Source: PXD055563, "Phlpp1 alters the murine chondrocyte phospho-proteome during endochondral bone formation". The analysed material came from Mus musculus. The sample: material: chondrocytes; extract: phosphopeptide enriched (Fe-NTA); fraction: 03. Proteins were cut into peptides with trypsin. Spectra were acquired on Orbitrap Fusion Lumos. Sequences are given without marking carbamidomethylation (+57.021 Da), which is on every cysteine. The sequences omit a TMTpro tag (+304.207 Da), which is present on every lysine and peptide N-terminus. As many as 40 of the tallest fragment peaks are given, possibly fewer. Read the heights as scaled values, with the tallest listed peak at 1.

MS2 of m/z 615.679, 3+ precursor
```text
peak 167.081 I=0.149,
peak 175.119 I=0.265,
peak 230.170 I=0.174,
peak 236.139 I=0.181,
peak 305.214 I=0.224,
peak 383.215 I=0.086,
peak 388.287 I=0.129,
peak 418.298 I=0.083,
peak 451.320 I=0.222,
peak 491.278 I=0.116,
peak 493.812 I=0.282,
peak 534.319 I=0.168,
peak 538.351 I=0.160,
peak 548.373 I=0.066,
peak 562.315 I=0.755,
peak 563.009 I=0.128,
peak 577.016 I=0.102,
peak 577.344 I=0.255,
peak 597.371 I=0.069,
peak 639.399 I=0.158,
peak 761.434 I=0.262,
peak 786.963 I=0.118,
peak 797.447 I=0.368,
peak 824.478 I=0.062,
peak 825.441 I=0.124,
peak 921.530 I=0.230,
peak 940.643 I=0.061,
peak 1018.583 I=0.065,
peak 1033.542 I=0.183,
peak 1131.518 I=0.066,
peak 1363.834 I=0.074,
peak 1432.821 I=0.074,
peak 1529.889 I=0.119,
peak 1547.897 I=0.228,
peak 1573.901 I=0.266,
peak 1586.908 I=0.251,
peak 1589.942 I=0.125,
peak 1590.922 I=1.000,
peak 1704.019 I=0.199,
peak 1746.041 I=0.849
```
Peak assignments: 175.119 = y1 | 305.214 = cleaved tag | 418.298 = b1 | 493.812 = y6-H3PO4++ | 597.371 = b5++ | 761.434 = b4 | 786.963 = b9-H3PO4++
Putative IDs: {"LVEDKPGS[+79.9663]RR": 0.90}
Modified residues: phosphorylation on S8 | Elemental formula: C64[13C]14H136N19[15N]4O25P | Calculated mass: 1844.0166 Da | Share of listed intensity explained: 15% | Protein: Serine/arginine-rich splicing factor 4 (Srsf4, Q8VE97) | Location: 172-181 | Organism: Mus musculus | Measured neutral mass: 1844.015 Da